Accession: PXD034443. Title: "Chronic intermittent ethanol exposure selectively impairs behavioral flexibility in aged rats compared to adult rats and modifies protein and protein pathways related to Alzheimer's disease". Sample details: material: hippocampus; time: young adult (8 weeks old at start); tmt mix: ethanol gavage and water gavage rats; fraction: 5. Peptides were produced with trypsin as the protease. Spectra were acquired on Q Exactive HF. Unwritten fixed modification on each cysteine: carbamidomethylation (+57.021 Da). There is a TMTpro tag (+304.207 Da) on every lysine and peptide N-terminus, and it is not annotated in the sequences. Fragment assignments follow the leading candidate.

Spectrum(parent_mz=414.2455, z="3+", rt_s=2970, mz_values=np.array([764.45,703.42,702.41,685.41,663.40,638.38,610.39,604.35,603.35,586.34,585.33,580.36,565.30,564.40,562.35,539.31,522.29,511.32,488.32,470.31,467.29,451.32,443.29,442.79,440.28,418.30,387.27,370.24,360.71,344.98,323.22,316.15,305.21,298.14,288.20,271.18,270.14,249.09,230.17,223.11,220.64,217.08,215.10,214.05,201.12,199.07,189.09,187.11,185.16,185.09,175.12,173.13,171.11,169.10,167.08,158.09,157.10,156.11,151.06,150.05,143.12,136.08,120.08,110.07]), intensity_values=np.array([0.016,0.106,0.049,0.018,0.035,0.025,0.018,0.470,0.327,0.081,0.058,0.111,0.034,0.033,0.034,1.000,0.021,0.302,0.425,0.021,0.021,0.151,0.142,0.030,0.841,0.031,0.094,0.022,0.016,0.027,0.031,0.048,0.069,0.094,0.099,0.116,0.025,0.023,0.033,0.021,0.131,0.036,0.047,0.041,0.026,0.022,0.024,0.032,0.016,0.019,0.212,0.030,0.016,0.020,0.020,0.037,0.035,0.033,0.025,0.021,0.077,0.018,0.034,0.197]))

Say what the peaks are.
{"539.31": "b2", "440.28": "a1", "488.32": "y4", "603.35": "y5", "511.32": "a2", "175.12": "y1", "271.18": "y2-NH3", "288.20": "y2", "387.27": "y3", "298.14": "int(VDT-H2O)", "143.12": "int(AV-CO)", "305.21": "intact tag", "585.33": "y5-H2O", "702.41": "y6", "316.15": "int(VDT)", "215.10": "int(VD)", "158.09": "y1-NH3", "217.08": "int(DT)", "187.11": "int(VD-CO)", "173.13": "int(TV-CO)", "201.12": "int(TV)", "638.38": "b3", "189.09": "int(DT-CO)", "370.24": "y3-NH3", "199.07": "int(DT-H2O)", "470.31": "y4-H2O", "610.39": "a3", "136.08": "imm Y", "171.11": "int(AV)"}

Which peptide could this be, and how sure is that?
YAVDTVLR
Probability correct: 99%
Competing matches: none

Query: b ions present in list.
b2 and b3.

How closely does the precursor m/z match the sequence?
Error -0.1 ppm vs. calculated m/z 414.2455.

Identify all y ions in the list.
y1, y2, y3, y4, y5 and y6.